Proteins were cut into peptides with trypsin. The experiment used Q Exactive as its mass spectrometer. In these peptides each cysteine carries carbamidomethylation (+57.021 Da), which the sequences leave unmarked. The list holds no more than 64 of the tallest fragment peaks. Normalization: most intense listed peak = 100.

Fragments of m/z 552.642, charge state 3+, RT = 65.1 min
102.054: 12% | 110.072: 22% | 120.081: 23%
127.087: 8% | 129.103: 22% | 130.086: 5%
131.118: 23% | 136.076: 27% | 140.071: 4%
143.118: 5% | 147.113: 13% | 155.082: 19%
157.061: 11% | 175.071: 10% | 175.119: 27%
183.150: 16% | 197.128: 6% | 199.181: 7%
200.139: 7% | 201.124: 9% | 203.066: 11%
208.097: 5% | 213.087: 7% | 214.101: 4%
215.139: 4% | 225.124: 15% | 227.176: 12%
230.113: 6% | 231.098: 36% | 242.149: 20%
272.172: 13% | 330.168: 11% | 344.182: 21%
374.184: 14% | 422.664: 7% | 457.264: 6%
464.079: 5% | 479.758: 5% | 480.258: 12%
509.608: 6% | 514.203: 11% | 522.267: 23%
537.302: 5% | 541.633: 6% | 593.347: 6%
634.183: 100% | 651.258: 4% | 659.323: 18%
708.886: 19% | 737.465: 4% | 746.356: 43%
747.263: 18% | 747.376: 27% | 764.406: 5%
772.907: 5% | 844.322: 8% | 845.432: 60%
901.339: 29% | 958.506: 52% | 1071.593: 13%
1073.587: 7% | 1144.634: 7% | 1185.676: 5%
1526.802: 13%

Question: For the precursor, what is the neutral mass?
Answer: 1654.904 Da, from (m/z − 1.00728) × 3.

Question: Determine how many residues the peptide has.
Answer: The peptide has 14 residues.

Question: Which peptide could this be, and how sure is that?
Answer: IQTELLLVSHYSPR
Confidence: secure, 99%

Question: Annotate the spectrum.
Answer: 175.119 y1 | 272.172 y2 | 522.267 y4 | 659.323 y5 | 330.168 y5^2 | 746.356 y6 | 845.432 y7 | 958.506 y8 | 479.758 y8^2 | 1071.593 y9 | 242.149 b2 | 225.124 b2-NH3 | 344.182 int TEL | 457.264 int TELL | 102.054 immonium E | 110.072 immonium H | 136.076 immonium Y

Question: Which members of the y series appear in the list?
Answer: y1, y2, y4, y5, y6, y7, y8 and y9.

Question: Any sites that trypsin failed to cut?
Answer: No missed cleavages.

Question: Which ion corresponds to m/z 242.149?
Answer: The peak at m/z 242.149 belongs to b2, i.e. the first 2 residues (IQ), charge 1+.